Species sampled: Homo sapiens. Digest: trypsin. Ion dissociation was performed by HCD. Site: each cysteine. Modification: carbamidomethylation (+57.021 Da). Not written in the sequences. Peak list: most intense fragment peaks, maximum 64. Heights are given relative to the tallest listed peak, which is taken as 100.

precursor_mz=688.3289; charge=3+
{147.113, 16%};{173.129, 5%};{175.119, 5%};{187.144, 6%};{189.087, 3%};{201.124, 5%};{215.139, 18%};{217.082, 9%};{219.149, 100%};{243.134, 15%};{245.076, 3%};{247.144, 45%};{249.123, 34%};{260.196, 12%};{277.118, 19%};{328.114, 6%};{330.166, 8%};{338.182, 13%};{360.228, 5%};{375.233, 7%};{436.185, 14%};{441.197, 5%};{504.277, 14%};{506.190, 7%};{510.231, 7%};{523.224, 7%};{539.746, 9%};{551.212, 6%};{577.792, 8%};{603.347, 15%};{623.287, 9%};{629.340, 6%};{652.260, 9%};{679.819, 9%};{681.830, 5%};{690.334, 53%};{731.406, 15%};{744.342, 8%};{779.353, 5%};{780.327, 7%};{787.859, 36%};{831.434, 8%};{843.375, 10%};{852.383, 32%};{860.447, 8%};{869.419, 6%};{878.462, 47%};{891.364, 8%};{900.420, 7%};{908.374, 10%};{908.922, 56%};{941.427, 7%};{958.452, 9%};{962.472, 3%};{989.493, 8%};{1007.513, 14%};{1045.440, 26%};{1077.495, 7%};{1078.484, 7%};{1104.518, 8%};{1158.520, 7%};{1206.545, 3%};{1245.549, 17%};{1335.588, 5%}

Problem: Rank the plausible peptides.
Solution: FVLESELSLHQQTDCEK (99%)

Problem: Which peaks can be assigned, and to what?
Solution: {"y(1)": 147.113, "y(3)": 436.185, "y(4)": 551.212, "y(5)": 652.260, "y(7)": 908.374, "y(8)": 1045.440, "y(8)(2+)": 523.224, "y(9)": 1158.520, "y(10)": 1245.549, "y(11)(2+)": 679.819, "y(12)(2+)": 744.342, "y(13)(2+)": 787.859, "y(14)(2+)": 852.383, "y(15)(2+)": 908.922, "y(16)(2+)": 958.452, "b(2)": 247.144, "b(3)": 360.228, "y(14)-18(2+)": 843.375, "a(2)": 219.149, "internal-LS-28": 173.129, "internal-ES-28": 189.087, "internal-LS": 201.124, "internal-LE-28": 215.139, "internal-ES": 217.082, "internal-LE": 243.134, "internal-LES": 330.166, "internal-SLH": 338.182}